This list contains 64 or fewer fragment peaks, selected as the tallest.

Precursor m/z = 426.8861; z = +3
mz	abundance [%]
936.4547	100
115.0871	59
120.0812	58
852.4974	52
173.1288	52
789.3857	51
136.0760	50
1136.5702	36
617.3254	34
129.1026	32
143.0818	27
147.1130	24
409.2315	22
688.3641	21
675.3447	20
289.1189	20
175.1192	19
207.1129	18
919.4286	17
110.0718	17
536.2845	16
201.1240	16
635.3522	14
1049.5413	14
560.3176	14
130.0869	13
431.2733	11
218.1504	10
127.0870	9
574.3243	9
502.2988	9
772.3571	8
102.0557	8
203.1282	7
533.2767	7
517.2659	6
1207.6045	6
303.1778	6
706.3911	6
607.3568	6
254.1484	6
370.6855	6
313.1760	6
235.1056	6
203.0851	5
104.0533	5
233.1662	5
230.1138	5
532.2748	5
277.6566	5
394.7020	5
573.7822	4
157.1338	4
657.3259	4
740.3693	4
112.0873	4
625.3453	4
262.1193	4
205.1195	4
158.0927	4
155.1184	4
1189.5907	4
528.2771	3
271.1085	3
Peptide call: AASLFNDEQRK
Confidence in the match: 99%
Modified residues: none | Error: +0.0 ppm | Neutral mass: 1277.636 Da
Fragment ions: 102.0557 imm(E); 112.0873 imm(R-NH3); 115.0871 a2; 120.0812 imm(F); 129.1026 y1-H2O; 130.0869 y1-NH3; 143.0818 b2; 147.1130 y1; 173.1288 int(SL-CO); 201.1240 int(SL); 230.1138 b3; 262.1193 int(FN); 431.2733 y3; 560.3176 y4; 657.3259 y5-H2O; 675.3447 y5; 772.3571 y6-NH3; 789.3857 y6; 919.4286 y7-NH3; 936.4547 y7; 1049.5413 y8; 1136.5702 y9; 1189.5907 y10-H2O; 1207.6045 y10

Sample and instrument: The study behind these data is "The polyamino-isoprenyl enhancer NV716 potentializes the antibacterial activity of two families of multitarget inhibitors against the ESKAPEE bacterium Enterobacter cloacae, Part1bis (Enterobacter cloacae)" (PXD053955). The sample derives from Enterobacter cloacae. The study tests whether the membrane-permeabilizing enhancer NV716 lets oxadiazolone (OX) and cyclipostin/cyclophostin (CyC) inhibitors act on Enterobacter cloacae. It identifies their protein targets by click-chemistry activity-based protein profiling. Cultures were treated with alkyne probes iBPyneOX or CyC32yne plus NV716, or DMSO plus NV716 as the control. Biotin-clicked proteins were enriched on streptavidin and compared by label-free quantification. Conditions of this sample: strain: ATCC 23355; material: cell lysate; extract: streptavidin enrichment of click-labelled proteins. Digestion: trypsin. The peptides were measured on Q Exactive Plus. The peak lists were processed by MaxQuant, which moves fragments of known charge to their 1+ m/z.